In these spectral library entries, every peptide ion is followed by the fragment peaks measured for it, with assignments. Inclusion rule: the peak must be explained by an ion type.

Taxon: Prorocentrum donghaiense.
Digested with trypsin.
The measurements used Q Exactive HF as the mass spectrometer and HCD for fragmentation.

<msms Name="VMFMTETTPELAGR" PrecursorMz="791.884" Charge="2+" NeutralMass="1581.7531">
<mz_values>104.0528 120.0808 175.1192 203.1204 231.1162 232.1405 251.1206 279.1150 303.1771 378.1829 416.2615 642.3550 743.4000 844.4495 973.4942 1074.5416 1205.5804 1352.6515</mz_values>
<intensity_values>166 579 187 939 999 121 342 251 104 405 148 723 343 538 417 766 365 315</intensity_values>
<label>"imm(M)" "imm(F)" "y1" "a2" "b2" "y2" "internal MF-CO" "internal MF" "y3" "b3" "y4" "y6" "y7" "y8" "y9" "y10" "y11" "y12"</label>
</msms>
How sure: 99%

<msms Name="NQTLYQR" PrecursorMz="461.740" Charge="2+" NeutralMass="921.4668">
<mz_values>101.0711 136.0756 158.0917 175.1190 226.0815 243.1084 286.1512 292.1274 303.1762 326.1445 449.2123 466.2398 579.3235 680.3710</mz_values>
<intensity_values>102 445 48 622 354 256 114 67 402 80 90 815 593 999</intensity_values>
<label>"imm(Q)" "imm(Y)" "y1-NH3" "y1" "b2-NH3" "b2" "y2-NH3" "internal YQ" "y2" "b3-H2O" "y3-NH3" "y3" "y4" "y5"</label>
</msms>
How sure: 99%

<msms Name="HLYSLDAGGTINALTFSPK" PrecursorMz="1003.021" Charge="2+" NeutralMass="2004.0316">
<mz_values>110.0713 120.0805 129.1017 136.0747 147.1125 223.1548 226.1538 244.1647 251.1495 331.1969 396.2016 414.2119 478.2652 483.2275 501.2407 579.3111 596.3149 692.3936 729.3582 763.4310 800.3856 877.4736 990.5594 997.4764 1015.4780 1128.5592 1148.6235 1205.6353 1276.6863 1391.7021 1504.7891 1591.8312 1754.8988</mz_values>
<intensity_values>578 44 59 18 72 645 67 314 999 144 307 176 59 72 62 145 73 63 118 42 57 68 17 24 45 17 44 92 121 110 39 96 157</intensity_values>
<label>"imm(H)" "imm(F)" "y1-H2O" "imm(Y)" "y1" "a2" "y2-H2O" "y2" "b2" "y3" "b3-H2O" "b3" "y4" "b4-H2O" "b4" "y5" "b5-H2O" "y6" "b6" "y7" "b7" "y8" "y9" "b10-H2O" "b10" "b11" "y11" "y12" "y13" "y14" "y15" "y16" "y17"</label>
</msms>
How sure: 99%

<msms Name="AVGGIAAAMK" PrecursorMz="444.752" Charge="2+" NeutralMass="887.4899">
<mz_values>129.1018 143.1175 147.1121 171.1119 214.1181 228.1326 278.1523 299.1704 349.1888 420.2251 491.2627 604.3483 718.3891</mz_values>
<intensity_values>27 999 27 206 44 54 53 26 86 56 99 17 291</intensity_values>
<label>"y1-H2O" "a2" "y1" "b2" "internal VGG" "b3" "y2" "internal GGIA" "y3" "y4" "y5" "y6" "y8"</label>
</msms>
How sure: 99%

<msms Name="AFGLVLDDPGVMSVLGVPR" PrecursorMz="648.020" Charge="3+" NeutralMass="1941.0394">
<mz_values>104.0531 120.0805 143.1174 155.0811 158.0911 159.1122 171.1118 175.1187 185.1644 187.1067 191.1173 213.1586 219.1119 254.1490 255.1440 270.1801 272.1704 276.1335 318.1793 344.1449 361.2240 371.2375 389.2140 428.2600 460.2892 488.2856 541.3442 640.4113 727.4454 831.4195 858.4850 985.4980 1084.5585 1111.6257</mz_values>
<intensity_values>315 266 52 83 28 95 72 131 111 55 197 79 155 78 304 76 260 322 52 30 154 97 129 999 68 110 782 150 315 83 274 146 138 89</intensity_values>
<label>"imm(M)" "imm(F)" "internal GL-CO" "internal PG" "y1-NH3" "internal SV-CO" "internal GL" "y1" "internal LV-CO" "internal SV" "a2" "internal LV" "b2" "internal PGV" "y2-NH3" "internal GLV" "y2" "b3" "internal FGL" "internal LDD" "a4" "y3" "b4" "y4" "a5" "b5" "y5" "y6" "y7" "b8" "y8" "b10" "b11" "y11"</label>
</msms>
How sure: 99%